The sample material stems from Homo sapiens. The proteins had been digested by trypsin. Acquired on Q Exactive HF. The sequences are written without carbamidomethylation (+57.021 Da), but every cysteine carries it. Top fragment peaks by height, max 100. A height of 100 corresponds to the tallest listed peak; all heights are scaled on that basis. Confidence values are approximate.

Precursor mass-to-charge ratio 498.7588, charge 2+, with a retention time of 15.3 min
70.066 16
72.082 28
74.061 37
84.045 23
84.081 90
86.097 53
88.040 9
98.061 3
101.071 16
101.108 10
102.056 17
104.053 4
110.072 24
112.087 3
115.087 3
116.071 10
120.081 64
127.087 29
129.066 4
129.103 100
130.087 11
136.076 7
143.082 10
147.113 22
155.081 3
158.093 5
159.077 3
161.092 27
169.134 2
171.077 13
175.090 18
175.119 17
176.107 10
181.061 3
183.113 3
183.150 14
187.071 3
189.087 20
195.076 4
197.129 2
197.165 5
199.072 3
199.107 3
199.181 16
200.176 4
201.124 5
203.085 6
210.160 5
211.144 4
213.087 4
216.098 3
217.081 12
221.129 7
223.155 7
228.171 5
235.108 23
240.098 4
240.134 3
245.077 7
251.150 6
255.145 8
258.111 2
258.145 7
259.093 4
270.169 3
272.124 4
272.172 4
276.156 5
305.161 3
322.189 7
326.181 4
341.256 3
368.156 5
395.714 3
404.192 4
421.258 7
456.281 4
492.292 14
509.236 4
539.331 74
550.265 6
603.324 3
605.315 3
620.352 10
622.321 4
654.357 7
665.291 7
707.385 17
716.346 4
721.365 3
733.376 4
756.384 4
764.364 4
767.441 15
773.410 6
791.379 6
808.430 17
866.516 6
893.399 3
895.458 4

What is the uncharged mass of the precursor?
The m/z less the proton mass (1.00728), all multiplied by 2, is 995.503 Da.

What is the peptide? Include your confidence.
TSTSQAVFR
ID confidence: 0.99
Runners-up: none

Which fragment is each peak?
y1 175.119 | y2 322.189 | y3 421.258 | y4 492.292 | y5 620.352 | y6 707.385 | y7 808.430 | y8 895.458 | b2 189.087 | y1-NH3 158.093 | y2-NH3 305.161 | y5-NH3 603.324 | y7-H2O(2+) 395.714 | b2-H2O 171.077 | b3-H2O 272.124 | a1 74.061 | a2 161.092 | imm. V 72.082 | imm. Q-NH3 84.045 | imm. Q 101.071 | imm. R-NH3 112.087 | imm. F 120.081
Probably co-isolated: KVIDPVAPR (2+, m/z 497.81): b2 228.171 | y2 272.172 | b3 341.256 | b4 456.281 | y5 539.331 | y6 654.357 | y7 767.441 | y8 866.516